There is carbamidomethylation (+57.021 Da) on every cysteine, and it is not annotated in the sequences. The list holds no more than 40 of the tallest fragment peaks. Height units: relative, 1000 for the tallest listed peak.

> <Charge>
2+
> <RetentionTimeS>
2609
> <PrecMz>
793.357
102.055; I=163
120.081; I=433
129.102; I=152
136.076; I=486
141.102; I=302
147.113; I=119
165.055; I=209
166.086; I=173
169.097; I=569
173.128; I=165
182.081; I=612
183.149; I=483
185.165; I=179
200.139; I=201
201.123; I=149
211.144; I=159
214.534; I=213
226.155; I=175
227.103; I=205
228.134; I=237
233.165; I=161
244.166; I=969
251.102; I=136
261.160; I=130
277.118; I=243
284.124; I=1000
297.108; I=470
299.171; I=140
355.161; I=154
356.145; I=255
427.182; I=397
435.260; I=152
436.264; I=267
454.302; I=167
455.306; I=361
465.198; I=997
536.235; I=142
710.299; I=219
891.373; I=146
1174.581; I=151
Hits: {"LFGTFEPEEAPADY": "probable"}
Modified residues: none
Molecular formula: C74H100N14O25
Backbone bonds with an ion: 6 of 13
Measured neutral mass: 1584.699 Da
Identified fragments:
int PAD: 284.124
y4: 465.198
y1: 182.081
imm(Y): 136.076
y2: 297.108
imm(F): 120.081
int PEEA: 427.182
int EPE: 356.145
imm(E): 102.055
a2: 233.165
int APAD: 355.161
y8: 891.373
y5: 536.235
b2: 261.160

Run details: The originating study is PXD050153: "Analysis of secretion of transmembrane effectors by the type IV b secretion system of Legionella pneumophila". Species of origin: Legionella pneumophila. Digestion was done with trypsin. Spectra were recorded on Q Exactive using HCD fragmentation.